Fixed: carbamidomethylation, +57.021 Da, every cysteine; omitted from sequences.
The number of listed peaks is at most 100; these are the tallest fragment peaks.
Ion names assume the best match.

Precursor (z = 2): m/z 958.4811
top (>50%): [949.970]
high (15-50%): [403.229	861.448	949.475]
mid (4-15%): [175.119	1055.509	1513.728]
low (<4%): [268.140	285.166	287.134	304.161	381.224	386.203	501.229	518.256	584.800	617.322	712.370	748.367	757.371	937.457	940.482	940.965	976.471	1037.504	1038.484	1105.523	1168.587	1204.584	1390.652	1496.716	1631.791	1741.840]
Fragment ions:
- y1 +R, 175.119
- y2 +E, 304.161
- y3 +V, 403.229
- y4 +D, 518.256
- y5 +V, 617.322
- y6 +M, 748.367
- y7 +L, 861.448
- y8 +D, 976.471
- y9 +E, 1105.523
- y10 +V, 1204.584
- y12 +GE, 1390.652
- y14 +LQ, 1631.791
- b2 +QR, 285.166
- b6, 712.370
- b8 +VE, 940.482
- b9 +D, 1055.509
- b10 +L, 1168.587
- b10^2, 584.800
- b13 +MVD, 1513.728
- b13^2, 757.371
- b15 +VE, 1741.840
- y2-NH3, 287.134
- y3-NH3, 386.203
- y4-NH3, 501.229
- b2-NH3, 268.140
- b3-NH3, 381.224
- b9-H2O, 1037.504
- b9-NH3, 1038.484
- parent-H2O^2, 949.475
- parent-NH3^2, 949.970
Putative peptide: QRLQGEVEDLMVDVER
Probability: 99%
Modifications: none
Chemical formula: C79H134N24O29S
Mass error: +0.4 ppm
Backbone bonds with an ion: 12 of 15
From protein: Myosin-3 (MYH3, P11055)
Location: 1420-1435
Species: Homo sapiens
Stretches of unproven order: Q1-R2, L3-Q4, G5-E6

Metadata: The sample analysed here came from Homo sapiens. Digestion protease: trypsin. The peptide ions were fragmented by HCD.